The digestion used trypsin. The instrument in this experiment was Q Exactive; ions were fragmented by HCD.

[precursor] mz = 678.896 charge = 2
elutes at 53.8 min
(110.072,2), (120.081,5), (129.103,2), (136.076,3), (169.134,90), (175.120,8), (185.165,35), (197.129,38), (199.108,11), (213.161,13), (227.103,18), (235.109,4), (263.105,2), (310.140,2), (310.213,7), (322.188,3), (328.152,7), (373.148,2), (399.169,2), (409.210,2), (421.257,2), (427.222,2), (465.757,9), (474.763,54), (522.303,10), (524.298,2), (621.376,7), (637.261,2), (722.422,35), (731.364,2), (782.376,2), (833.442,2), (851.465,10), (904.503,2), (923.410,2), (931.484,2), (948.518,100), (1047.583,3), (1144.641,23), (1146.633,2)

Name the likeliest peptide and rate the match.
1. LVPVPETVTVFR, 99%

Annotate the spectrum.
948.518 y8+, 169.134 internal-VP-CO, 474.763 y8++, 197.129 internal-VP, 722.422 y6+, 185.165 a2+, 1144.641 y10+, 227.103 internal-PE, 213.161 b2+, 199.108 internal-PE-CO, 522.303 y4+, 851.465 y7+, 465.757 y8-H2O++, 175.120 y1+, 621.376 y5+, 328.152 internal-PET, 310.213 b3+, 120.081 immonium F, 1047.583 y9+, 322.188 y2+, 427.222 internal-VPET, 931.484 y8-NH3+, 421.257 y3+, 310.140 internal-PET-H2O, 524.298 y9++

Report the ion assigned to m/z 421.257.
m/z 421.257 is assigned as y3+, that is, the last 3 residues (VFR), charge 1+.